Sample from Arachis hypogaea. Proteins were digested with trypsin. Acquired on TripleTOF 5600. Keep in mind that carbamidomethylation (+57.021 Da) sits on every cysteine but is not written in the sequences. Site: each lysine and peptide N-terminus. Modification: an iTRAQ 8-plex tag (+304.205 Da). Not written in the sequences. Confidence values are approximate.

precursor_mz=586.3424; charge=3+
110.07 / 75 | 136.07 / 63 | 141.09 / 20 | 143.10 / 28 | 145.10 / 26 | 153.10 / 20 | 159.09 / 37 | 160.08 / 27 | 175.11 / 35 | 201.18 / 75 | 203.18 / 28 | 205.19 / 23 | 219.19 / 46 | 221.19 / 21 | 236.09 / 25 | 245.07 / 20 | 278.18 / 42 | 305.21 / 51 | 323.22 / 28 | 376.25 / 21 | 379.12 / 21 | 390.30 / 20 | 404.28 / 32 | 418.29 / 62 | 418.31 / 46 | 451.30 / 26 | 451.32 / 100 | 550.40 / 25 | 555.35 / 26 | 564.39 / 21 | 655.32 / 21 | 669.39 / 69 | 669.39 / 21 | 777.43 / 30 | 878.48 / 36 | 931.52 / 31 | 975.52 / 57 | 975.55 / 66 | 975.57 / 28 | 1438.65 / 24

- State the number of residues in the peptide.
  A total of 12 residues.

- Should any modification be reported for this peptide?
  No reportable modification.

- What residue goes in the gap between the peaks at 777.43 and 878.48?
  Measured gap 101.05 versus residue mass 101.05: a match to threonine (T).

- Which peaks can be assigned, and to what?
  b2^2	278.18
a1	390.30
b1	418.29
b2	555.35
b3	669.39
y6	777.43
y7	878.48
y8	975.52

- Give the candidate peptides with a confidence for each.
  IHNLPTQEFVVR
ID confidence: near certain

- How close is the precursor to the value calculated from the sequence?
  The calculated value is m/z 586.3386, and the resulting error is +6.5 ppm.

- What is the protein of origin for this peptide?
  aspartyl aminopeptidase (Ahy_B09g098774, A0A444XS49), residues 438 to 449; number of other genes with the same peptide: 1.

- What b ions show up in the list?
  b1, b2 and b3.

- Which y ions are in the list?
  y6, y7 and y8.